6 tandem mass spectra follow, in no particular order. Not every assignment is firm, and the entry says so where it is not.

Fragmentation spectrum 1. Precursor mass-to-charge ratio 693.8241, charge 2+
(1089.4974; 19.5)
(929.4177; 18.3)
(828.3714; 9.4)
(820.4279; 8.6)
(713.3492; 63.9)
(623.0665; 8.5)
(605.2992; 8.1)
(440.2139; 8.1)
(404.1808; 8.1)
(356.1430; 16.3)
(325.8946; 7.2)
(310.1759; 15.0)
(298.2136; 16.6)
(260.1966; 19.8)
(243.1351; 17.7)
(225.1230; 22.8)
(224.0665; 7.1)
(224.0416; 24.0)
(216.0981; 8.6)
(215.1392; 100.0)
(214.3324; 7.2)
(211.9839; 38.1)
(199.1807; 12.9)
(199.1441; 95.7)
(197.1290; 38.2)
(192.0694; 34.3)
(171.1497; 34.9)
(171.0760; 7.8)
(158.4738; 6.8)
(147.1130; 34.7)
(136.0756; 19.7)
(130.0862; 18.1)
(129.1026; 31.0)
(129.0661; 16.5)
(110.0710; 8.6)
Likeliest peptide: EINTTDPE[Methyl]YYK 85%
Chemical formula: C62H91N13O23 | Order taken from the database: E1-I2, N3-T4, P7-Y9
Marked peaks: 147.1130 y1; 310.1759 y2; 713.3492 y5; 828.3714 y6; 929.4177 y7; 243.1351 b2; 129.1026 y1-H2O; 130.0862 y1-NH3; 225.1230 b2-H2O; 440.2139 b4-H2O; 215.1392 a2; 216.0981 internal-NT; 356.1430 internal-DPE[Methyl]; 404.1808 internal-PE[Methyl]Y; 136.0756 Imm-Y

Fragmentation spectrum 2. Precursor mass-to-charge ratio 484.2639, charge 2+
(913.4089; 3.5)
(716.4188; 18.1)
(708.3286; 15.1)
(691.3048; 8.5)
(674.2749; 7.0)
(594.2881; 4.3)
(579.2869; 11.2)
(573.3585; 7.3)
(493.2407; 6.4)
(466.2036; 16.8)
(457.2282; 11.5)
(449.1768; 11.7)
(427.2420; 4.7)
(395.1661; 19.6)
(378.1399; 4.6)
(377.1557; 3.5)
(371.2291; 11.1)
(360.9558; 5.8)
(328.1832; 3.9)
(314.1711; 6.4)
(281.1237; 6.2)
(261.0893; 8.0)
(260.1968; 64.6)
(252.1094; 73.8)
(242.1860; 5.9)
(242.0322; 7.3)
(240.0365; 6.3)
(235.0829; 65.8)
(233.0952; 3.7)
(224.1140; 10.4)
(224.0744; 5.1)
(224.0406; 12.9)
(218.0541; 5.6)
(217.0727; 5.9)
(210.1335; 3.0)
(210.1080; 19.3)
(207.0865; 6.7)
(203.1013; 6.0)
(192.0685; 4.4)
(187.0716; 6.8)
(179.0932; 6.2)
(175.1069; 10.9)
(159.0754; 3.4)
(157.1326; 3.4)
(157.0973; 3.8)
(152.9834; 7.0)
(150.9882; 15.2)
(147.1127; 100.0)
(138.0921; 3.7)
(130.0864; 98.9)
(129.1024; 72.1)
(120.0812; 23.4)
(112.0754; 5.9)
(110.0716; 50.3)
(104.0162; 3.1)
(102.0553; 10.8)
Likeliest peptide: NHE[Methyl]ALEIK 90%
Chemical formula: C42H70N12O14 | Order taken from the database: none
Marked peaks: 147.1127 y1; 260.1968 y2; 573.3585 y5; 716.4188 y6; 427.2420 y7++; 252.1094 b2; 395.1661 b3; 466.2036 b4; 579.2869 b5; 708.3286 b6; 129.1024 y1-H2O; 130.0864 y1-NH3; 242.1860 y2-H2O; 371.2291 y3-H2O; 235.0829 b2-NH3; 377.1557 b3-H2O; 378.1399 b3-NH3; 449.1768 b4-NH3; 691.3048 b6-NH3; 224.1140 a2; 281.1237 internal-HE[Methyl]; 314.1711 internal-ALE; 328.1832 internal-E[Methyl]AL; 457.2282 internal-E[Methyl]ALE; 102.0553 Imm-E; 110.0716 Imm-H

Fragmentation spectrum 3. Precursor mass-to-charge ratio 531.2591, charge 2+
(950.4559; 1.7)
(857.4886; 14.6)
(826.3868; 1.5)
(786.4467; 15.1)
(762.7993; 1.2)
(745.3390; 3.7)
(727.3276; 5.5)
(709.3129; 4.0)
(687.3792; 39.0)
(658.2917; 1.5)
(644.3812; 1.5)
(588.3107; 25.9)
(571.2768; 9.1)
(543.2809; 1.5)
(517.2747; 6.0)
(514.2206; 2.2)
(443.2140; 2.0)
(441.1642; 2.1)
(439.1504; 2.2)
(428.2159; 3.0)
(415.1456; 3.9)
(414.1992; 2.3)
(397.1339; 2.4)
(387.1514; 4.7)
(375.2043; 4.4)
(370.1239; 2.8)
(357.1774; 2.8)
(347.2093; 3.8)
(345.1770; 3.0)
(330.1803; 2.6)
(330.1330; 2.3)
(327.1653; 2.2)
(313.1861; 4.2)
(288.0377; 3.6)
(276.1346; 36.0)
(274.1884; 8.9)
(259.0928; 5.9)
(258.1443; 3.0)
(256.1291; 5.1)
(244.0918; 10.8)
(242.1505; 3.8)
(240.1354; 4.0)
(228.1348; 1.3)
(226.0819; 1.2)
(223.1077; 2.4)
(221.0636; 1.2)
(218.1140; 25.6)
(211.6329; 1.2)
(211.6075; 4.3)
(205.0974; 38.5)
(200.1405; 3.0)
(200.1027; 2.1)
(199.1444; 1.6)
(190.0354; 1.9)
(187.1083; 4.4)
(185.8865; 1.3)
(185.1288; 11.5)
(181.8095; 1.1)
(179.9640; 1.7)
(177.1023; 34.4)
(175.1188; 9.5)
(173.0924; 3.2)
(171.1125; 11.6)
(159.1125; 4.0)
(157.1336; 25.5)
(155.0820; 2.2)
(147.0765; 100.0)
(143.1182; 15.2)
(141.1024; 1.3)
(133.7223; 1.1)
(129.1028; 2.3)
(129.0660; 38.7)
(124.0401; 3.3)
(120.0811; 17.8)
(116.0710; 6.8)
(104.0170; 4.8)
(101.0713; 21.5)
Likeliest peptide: ALQDE[Methyl]SSVAGA 85%
Chemical formula: C43H72N12O19 | Order taken from the database: A1-L2, G10-A11
Marked peaks: 147.0765 y2; 218.1140 y3; 185.1288 b2; 313.1861 b3; 428.2159 b4; 571.2768 b5; 745.3390 b7; 129.0660 y2-H2O; 200.1027 y3-H2O; 727.3276 b7-H2O; 826.3868 b8-H2O; 157.1336 a2; 543.2809 a5; 228.1348 internal-VAG; 240.1354 internal-SVA-H2O; 258.1443 internal-SVA; 345.1770 internal-SSVA; 357.1774 internal-LQD; 387.1514 internal-QDE[Methyl]; 101.0713 Imm-Q

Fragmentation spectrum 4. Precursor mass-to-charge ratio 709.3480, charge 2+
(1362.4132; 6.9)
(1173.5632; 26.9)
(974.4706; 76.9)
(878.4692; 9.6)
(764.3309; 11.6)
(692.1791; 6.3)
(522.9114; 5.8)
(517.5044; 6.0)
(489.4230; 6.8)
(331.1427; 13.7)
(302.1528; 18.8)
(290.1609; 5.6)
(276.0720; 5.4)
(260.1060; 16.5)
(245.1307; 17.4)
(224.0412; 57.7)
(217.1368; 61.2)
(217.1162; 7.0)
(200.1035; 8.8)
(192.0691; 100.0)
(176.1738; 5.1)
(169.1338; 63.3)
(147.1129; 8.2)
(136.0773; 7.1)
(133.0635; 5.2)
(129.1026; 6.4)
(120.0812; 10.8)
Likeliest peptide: IMGAAPITE[Methyl]DEEK 10%; alternatively IMGAAPITEDE[Methyl]EK 10%; alternatively IMGAAPITEDEE[Methyl]K 10%; alternatively IMGAAPITED[Methyl]EEK 5%
Marked peaks, assuming the first: 147.1129 y1; 764.3309 y6; 974.4706 y8; 1173.5632 y11; 245.1307 b2; 302.1528 b3; 129.1026 y1-H2O; 217.1368 a2; 200.1035 internal-GAA; 260.1060 internal-MGA; 331.1427 internal-MGAA

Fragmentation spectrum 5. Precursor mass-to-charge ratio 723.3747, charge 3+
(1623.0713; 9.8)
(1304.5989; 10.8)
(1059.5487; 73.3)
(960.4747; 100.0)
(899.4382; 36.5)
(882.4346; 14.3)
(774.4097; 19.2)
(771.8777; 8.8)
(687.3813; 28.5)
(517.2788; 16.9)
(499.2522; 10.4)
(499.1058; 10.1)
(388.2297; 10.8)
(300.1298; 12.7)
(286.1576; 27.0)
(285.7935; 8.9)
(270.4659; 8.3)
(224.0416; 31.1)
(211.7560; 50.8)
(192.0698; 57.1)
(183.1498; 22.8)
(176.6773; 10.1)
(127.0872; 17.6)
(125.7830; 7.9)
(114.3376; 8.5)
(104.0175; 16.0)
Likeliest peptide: VWTGGVQGNPLVGESGLEVNR 90%
Chemical formula: C94H150N28O31 | Termini: one end was not made by the enzyme | Order taken from the database: V1-W2, T3-N9, P10-L11, G13-E14, G16-L17, V19-R21
Marked peaks: 388.2297 y3; 517.2788 y4; 687.3813 y6; 774.4097 y7; 960.4747 y9; 1059.5487 y10; 286.1576 b2; 899.4382 b9; 300.1298 internal-QGN

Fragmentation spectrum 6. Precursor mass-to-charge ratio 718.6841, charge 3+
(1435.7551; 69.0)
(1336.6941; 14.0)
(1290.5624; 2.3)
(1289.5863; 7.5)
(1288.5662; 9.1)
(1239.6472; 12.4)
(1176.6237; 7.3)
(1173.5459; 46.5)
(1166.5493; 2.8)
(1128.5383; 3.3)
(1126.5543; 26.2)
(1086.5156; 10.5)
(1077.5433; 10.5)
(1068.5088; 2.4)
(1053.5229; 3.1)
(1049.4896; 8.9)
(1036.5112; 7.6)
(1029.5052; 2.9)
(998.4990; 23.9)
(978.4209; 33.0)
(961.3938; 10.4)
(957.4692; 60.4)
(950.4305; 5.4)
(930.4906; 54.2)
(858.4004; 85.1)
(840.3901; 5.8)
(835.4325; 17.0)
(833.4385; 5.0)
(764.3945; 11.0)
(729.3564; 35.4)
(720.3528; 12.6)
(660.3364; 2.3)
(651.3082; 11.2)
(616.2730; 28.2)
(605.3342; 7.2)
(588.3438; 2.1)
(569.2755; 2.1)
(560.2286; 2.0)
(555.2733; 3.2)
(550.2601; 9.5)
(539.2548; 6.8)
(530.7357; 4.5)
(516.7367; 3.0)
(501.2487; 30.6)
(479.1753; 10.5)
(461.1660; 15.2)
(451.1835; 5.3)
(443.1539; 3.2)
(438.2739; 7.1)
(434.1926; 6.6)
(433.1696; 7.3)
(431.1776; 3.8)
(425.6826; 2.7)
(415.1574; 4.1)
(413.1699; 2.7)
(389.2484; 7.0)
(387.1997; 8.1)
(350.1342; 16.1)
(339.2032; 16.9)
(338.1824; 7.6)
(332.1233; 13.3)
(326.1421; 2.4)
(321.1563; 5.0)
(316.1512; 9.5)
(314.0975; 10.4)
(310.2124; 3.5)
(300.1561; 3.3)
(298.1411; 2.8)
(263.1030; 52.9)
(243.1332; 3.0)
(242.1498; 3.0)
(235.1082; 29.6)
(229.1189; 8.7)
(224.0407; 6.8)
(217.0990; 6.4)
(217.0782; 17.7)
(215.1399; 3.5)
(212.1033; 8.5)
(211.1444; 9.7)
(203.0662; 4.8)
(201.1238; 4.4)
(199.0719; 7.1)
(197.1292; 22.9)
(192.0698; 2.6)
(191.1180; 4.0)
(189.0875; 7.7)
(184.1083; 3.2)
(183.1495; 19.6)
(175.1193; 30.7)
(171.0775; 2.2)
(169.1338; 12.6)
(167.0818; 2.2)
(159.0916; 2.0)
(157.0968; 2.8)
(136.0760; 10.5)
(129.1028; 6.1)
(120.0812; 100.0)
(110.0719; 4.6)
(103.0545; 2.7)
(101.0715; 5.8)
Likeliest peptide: PNNSWNHQVFPIDTDTIR 99%
Chemical formula: C95H140N28O30 | Termini: one end was not made by the enzyme | Order taken from the database: P1-N2, S4-H7, T14-D15, T16-I17
Marked peaks: 175.1193 y1; 389.2484 y3; 605.3342 y5; 720.3528 y6; 833.4385 y7; 930.4906 y8; 1077.5433 y9; 1176.6237 y10; 212.1033 b2; 326.1421 b3; 425.6826 b7++; 978.4209 b8; 539.2548 b9++; 961.3938 b8-NH3; 530.7357 b9-NH3++; 184.1083 a2; 950.4305 a8; 101.0715 Imm-Q; 110.0719 Imm-H; 120.0812 Imm-F; 159.0916 Imm-W

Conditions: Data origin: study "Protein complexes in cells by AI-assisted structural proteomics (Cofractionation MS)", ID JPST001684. Organism(s): Bacillus subtilis subsp. subtilis str. 168. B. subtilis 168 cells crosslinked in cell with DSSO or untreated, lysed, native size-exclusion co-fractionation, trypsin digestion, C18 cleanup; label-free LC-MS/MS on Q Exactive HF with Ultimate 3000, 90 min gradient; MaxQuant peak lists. Enzymatic digestion was performed using trypsin.